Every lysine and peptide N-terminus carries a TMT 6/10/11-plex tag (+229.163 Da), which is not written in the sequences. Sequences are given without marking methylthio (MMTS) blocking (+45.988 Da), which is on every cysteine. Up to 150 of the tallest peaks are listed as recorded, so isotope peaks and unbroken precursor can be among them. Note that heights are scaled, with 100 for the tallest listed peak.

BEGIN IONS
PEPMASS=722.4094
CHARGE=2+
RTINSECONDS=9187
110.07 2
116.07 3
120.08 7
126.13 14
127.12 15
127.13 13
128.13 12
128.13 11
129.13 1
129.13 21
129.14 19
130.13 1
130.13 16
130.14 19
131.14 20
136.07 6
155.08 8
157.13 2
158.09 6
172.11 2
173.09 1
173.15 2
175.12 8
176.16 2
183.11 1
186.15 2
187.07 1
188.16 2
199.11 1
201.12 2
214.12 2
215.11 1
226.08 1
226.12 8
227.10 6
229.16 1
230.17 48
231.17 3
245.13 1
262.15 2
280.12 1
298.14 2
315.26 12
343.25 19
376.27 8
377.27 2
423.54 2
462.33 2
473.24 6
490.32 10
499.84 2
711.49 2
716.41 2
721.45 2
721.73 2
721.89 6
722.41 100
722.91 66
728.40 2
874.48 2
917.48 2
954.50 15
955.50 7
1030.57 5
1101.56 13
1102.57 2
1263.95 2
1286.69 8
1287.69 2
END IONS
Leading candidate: LFPEASPGALGR - highly likely
PTMs: only the fixed ones
Molecular formula: C63[13C]4H107N16[15N]O18
Theoretical neutral mass: 1442.8085 Da
Intensity explained: 86%
Bonds covered: 5 of 11
Precursor neutral mass: 1442.804 Da
Order not shown by the fragments: P3-E4, A5-S6, P7-G11
Peak identities: immonium F = 120.08, reporter ion = 126.13, reporter ion = 127.12, reporter ion = 127.13, reporter ion = 128.13, reporter ion = 128.13, reporter ion = 129.13, reporter ion = 129.13, reporter ion = 129.14, reporter ion = 130.13, reporter ion = 130.13, reporter ion = 130.14, reporter ion = 131.14, internal PG = 155.08, y1-NH3 = 158.09, y1 = 175.12, internal PE-CO = 199.11, y2-NH3 = 215.11, internal PGA = 226.12, internal PE = 227.10, tag ion = 230.17, tag ion 13C = 231.17, internal FP = 245.13, internal PEA = 298.14, a1 = 315.26, b1 = 343.25, a2 = 462.33, b2 = 490.32, b4 = 716.41, parent 2+ = 722.41, parent 2+ 13C = 722.91, y8 = 728.40, b6 = 874.48, y10 = 954.50, y10 13C = 955.50, y11 = 1101.56, y11 13C = 1102.57

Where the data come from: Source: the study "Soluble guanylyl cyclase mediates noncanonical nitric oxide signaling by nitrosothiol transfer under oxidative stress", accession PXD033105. The study's record names Mus musculus and Rattus norvegicus. For digestion, trypsin was used. The experiment used Q Exactive HF as its mass spectrometer.